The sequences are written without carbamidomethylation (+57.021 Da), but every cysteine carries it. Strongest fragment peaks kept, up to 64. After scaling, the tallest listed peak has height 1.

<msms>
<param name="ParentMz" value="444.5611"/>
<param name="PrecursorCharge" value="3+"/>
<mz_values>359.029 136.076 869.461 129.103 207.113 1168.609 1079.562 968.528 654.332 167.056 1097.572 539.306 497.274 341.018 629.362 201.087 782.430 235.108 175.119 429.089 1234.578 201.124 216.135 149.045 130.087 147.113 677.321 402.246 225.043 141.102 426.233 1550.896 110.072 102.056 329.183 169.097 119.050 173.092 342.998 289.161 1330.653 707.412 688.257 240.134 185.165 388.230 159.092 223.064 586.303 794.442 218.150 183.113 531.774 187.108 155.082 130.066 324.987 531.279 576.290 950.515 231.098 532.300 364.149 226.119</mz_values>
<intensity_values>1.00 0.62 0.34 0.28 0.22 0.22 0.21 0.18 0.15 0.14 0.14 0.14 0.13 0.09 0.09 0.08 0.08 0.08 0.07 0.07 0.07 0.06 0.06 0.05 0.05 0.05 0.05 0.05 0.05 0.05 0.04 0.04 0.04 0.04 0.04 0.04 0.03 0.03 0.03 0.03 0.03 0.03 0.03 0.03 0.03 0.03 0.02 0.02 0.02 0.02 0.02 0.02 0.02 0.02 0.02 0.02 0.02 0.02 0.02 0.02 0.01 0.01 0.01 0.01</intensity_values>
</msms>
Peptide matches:
  YAEVSKDHLNR (secure, 99%)
Chemical formula: C57H90N18O19
Monoisotopic mass: 1330.6630 Da
Matched intensity: 51%
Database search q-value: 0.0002
Protein: Uncharacterized protein (Tb07.30D13.320, Q57TY3)
Location: 32-42
Neutral mass: 1330.661 Da
Order not fixed by the main ion series: none
Ions assigned: 102.056 = E immonium, 110.072 = H immonium, 136.076 = Y immonium, 169.097 = VS-H2O internal, 173.092 = AE-CO internal, 175.119 = y1, 187.108 = VS internal, 201.087 = AE internal, 207.113 = a2, 216.135 = SK internal, 235.108 = b2, 289.161 = y2, 364.149 = b3, 402.246 = y3, 426.233 = y7-H2O++, 539.306 = y4, 576.290 = y10-NH3++, 654.332 = y5, 782.430 = y6, 869.461 = y7, 950.515 = y8-H2O, 968.528 = y8, 1079.562 = y9-H2O, 1097.572 = y9, 1168.609 = y10

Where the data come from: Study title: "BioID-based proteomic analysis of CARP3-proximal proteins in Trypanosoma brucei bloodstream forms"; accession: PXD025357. This sample is of Trypanosoma brucei origin. Experimental condition: material: cells; time: bloodstream form. The peptides result from digestion with trypsin. MS used: Q Exactive. Fragments with a clear isotope pattern were recalculated as singly charged ions.